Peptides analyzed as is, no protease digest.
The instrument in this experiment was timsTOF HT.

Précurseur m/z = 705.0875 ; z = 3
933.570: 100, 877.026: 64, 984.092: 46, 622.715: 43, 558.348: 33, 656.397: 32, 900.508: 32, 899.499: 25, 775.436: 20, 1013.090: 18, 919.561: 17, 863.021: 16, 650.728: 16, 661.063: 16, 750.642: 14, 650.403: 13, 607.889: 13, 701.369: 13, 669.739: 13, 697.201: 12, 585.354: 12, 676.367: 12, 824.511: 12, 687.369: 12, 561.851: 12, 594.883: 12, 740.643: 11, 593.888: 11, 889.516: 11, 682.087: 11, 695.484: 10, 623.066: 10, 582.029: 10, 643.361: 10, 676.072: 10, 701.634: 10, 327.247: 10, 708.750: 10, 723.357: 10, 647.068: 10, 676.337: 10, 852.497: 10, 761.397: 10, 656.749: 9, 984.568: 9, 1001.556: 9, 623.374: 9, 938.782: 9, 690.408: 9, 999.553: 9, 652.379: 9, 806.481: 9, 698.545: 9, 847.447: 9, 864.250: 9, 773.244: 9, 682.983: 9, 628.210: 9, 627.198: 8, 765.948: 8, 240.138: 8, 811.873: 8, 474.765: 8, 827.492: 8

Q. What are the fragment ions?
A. 899.50 = y9, 824.51 = y16++, 676.37 = b6, 775.44 = b7, 558.35 = b10++, 607.89 = b11++, 827.49 = b15++, 877.03 = b16++, 933.57 = b17++, 984.09 = b18++, 652.38 = int(PRDAVI)

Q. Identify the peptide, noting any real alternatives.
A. [Gln->pyro-Glu]-QPEKPIVLKVVPRDAVITGA, 99%